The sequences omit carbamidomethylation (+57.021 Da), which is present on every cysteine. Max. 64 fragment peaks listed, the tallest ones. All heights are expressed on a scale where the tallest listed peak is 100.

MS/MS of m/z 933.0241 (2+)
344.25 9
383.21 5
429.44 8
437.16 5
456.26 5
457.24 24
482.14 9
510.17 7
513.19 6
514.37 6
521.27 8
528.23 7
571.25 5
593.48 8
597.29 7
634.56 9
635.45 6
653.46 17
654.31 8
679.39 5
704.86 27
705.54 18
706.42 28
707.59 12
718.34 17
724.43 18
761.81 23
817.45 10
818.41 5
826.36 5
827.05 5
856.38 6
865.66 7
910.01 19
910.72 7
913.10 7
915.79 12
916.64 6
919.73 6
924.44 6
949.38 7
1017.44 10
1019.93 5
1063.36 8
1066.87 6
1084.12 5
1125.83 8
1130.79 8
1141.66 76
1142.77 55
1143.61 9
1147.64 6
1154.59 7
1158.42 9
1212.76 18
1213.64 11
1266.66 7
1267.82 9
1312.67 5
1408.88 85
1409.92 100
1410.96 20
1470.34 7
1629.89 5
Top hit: TIELPVAPQVVDDLISR
Match confidence: very high
Formula: C83H141N21O27 | Stretches of unproven order: T1-E3, P5-V6, P8-Q9, D12-R17
Fragment annotation: 344.25 (b3); 429.44 (a4); 457.24 (b4); 571.25 (y10^2+); 653.46 (b6); 654.31 (b6 isotope); 704.86 (y13^2+); 706.42 (b7-H2O); 707.59 (b7-H2O isotope); 718.34 (y6); 724.43 (b7); 761.81 (y14^2+); 817.45 (y7); 818.41 (y7 isotope); 949.38 (b9); 1130.79 (b11-NH3); 1141.66 (y10); 1142.77 (y10 isotope); 1147.64 (b11); 1212.76 (y11); 1213.64 (y11 isotope); 1408.88 (y13)

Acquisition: Sample: Cutibacterium granulosum DSM 20700. Digestion was done with trypsin. Instrument: Orbitrap Fusion Lumos, CID. MS2 resolution: low (0.5 m/z tolerance).